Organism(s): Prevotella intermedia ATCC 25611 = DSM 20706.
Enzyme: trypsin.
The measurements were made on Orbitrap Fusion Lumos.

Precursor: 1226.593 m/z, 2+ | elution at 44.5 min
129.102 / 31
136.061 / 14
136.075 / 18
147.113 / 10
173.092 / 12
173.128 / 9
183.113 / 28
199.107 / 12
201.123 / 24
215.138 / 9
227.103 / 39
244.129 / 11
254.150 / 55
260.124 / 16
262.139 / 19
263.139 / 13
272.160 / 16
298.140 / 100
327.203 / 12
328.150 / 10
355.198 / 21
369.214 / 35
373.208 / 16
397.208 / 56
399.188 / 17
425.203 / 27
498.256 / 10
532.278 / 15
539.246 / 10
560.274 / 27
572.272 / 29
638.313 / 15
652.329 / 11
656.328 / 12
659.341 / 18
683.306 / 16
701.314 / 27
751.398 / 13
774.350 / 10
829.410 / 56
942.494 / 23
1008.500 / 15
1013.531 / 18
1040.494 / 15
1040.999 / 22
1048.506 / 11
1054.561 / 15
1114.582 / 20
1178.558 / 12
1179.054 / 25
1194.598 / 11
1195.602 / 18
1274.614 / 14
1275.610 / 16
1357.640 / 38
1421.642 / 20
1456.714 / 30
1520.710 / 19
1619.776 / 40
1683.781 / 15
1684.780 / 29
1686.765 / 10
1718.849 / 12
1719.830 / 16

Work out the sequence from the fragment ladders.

The precursor is at m/z 1226.593, its charge is 2+, and its neutral mass is 2451.171 Da.

y series | from C-terminus | start H2O + H+ (19.018):
y1 147.113: +128.095 = K
y2 262.139: +115.026 = D
y3 425.203: +163.064 = Y
y4 572.272: +147.069 = F
y5 701.314: +129.042 = E
y6 829.410: +128.096 = K
y7 942.494: +113.084 = L/I
y8 1013.531: +71.037 = A
y9 1114.582: +101.051 = T
y10 1274.614: +160.032 = C(+57.02)
y11 1421.642: +147.028 = M(+15.99)
y12 1520.710: +99.068 = V
y13 1683.781: +163.071 = Y
Last y ion to whole peptide (MH+): 768.40 = residues left unassigned

From the N-terminus, the b series, with one proton (1.007) as its origin:
b2 201.123: +200.116 = possibly L/I + S, or T + V
b3 272.160: +71.037 = A
b4 373.208: +101.048 = T

Given the precursor mass, the b ion at 373.208 and the y ion at 1683.781 break bonds that are 396.20 apart: residues left unassigned

Putting the steps together: <gap 200.116>AT<gap 396.20>YVM[Oxidation]C[Carbamidomethyl]TALKEFYDK. This is not a full sequence. L = Leu or Ile.

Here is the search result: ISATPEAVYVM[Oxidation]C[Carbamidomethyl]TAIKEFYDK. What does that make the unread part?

200.116: IS, 200.116 by calculation
396.20: PEAV, 396.201 by calculation
Peptide mass: 2451.170 Da (calculated).

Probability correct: 0.99
Peak identities: 129.102 y1-H2O, 136.075 immonium Y, 147.113 y1, 173.092 internal AT, 173.128 a2, 183.113 b2-H2O, 199.107 internal TP, 201.123 b2, 227.103 internal PE, 244.129 y2-H2O, 254.150 b3-H2O, 260.124 internal SAT, 262.139 y2, 263.139 internal VY, 272.160 b3, 298.140 internal PEA, 328.150 internal TPE, 355.198 b4-H2O, 373.208 b4, 397.208 internal PEAV, 399.188 internal ATPE, 425.203 y3, 560.274 internal PEAVY, 572.272 y4, 652.329 b7-H2O, 659.341 internal PEAVYV, 683.306 y5-H2O, 701.314 y5, 751.398 b8-H2O, 829.410 y6, 942.494 y7, 1008.500 y17-CH4SO^2, 1013.531 y8, 1040.494 y17^2, 1040.999 y17^2 13C, 1114.582 y9, 1194.598 precursor-CH4SO^2, 1274.614 y10, 1275.610 y10 13C, 1357.640 y11-CH4SO, 1421.642 y11, 1456.714 y12-CH4SO, 1520.710 y12, 1619.776 y13-CH4SO, 1683.781 y13, 1684.780 y13 13C, 1718.849 y14-CH4SO